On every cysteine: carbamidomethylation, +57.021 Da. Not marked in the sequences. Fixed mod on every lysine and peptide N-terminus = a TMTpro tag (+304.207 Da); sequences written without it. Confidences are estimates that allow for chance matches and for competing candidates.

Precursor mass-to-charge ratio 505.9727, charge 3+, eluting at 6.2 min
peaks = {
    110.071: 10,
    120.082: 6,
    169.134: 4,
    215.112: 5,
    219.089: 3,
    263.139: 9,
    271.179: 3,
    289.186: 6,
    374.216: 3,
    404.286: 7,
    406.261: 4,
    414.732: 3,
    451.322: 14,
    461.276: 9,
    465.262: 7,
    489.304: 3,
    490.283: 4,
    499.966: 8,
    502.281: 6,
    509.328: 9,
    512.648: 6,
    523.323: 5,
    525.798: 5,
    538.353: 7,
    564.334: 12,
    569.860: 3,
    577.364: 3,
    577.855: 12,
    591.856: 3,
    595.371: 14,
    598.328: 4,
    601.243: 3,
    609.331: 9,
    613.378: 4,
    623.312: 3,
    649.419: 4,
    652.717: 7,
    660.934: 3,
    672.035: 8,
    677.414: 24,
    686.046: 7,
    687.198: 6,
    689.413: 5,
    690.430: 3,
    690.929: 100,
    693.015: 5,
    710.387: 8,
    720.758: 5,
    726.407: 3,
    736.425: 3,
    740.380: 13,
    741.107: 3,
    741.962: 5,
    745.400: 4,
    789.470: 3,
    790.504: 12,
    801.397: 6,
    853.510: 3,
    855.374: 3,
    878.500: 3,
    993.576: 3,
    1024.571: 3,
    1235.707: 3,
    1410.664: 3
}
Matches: {"TTGILMGSK": "99%"}
Chemical formula: C54[13C]14H120N12[15N]4O19S | Monoisotopic mass: 1514.8987 Da | Share of listed intensity explained: 24% | Bond coverage: 7 of 8 | From protein: Endosome/lysosome-associated apoptosis and autophagy regulator family member 2 (ELAPOR2, A8MWY0) | Protein positions: 261-269 | Observed mass: 1514.896 Da | Residues the ladder does not order: T2-G3
Peak annotations: 289.186 = y3-H2O++ | 406.261 = b1 | 451.322 = y1 | 489.304 = b2-H2O | 499.966 = parent-H2O+++ | 538.353 = y2 | 564.334 = b3 | 577.364 = y3-H2O | 595.371 = y3 | 649.419 = a4 | 677.414 = b4 | 726.407 = y4 | 790.504 = b5

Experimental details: The sample under study is from Homo sapiens. Conditions of this sample: run type: fraction series; material: spinal cord tissue; extract: high-pH reversed-phase peptide fraction; fraction: 25. Cleaved with trypsin. How were the spectra acquired? On Orbitrap Astral, using HCD.